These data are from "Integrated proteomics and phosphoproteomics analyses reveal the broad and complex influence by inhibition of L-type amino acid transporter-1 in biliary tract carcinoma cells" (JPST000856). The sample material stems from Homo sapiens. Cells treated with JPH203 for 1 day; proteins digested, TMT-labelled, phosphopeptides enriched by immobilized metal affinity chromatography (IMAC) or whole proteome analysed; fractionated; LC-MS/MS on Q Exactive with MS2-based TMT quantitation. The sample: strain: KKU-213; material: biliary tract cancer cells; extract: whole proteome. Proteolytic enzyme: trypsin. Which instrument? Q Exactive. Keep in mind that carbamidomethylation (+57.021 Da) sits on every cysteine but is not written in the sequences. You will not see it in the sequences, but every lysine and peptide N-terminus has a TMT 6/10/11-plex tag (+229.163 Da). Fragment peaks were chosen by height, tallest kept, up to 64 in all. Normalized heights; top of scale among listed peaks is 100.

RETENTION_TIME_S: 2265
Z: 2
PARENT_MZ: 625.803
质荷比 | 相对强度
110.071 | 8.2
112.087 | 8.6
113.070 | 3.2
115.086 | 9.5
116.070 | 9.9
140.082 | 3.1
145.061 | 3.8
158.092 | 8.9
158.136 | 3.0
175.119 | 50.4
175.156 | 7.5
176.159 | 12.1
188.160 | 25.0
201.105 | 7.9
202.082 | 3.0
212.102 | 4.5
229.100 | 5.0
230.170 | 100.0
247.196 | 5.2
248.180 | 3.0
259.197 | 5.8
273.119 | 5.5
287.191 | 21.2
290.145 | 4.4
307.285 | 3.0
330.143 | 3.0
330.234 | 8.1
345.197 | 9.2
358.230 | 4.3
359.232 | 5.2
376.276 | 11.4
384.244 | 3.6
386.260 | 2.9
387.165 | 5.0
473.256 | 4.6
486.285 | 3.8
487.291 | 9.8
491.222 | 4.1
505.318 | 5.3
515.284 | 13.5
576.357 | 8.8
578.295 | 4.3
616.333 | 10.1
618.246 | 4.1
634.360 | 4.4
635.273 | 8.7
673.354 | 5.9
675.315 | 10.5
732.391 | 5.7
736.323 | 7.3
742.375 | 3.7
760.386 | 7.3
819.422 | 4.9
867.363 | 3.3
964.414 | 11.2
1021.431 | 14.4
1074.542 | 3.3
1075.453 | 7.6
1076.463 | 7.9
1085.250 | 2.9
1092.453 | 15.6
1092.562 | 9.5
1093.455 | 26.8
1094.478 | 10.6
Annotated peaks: y1 +R = 175.12 | y2 +D = 290.15 | y5 +SGG = 491.22 | y7 +GS = 635.27 | y8 +T = 736.32 | y9 +M = 867.36 | y10 +P = 964.41 | b1 +G = 287.19 | b2 +P = 384.24 | b3 +M = 515.28 | b4 +T = 616.33 | b5 +G = 673.35 | b6 +S = 760.39 | y1-NH3 = 158.09 | y2-NH3 = 273.12 | y3-NH3 = 330.14 | y4-NH3 = 387.17 | y7-NH3 = 618.25 | b6-H2O = 742.38 | a1 = 259.20 | a3 = 487.29 | a6 = 732.39 | int. SGG = 202.08 | immonium R-NH3 = 112.09 | intact tag = 230.17
Proposed sequence: GPMTGSSGGDR (0.99)
PTMs: only the fixed ones | Calculated monoisotopic mass: 1249.5924 Da | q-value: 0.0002 | Protein match: TATA-binding protein-associated factor 2N (TAF15, Q92804) | Species: Homo sapiens | Neutral mass: 1249.591 Da | Order taken from the database: S7-G9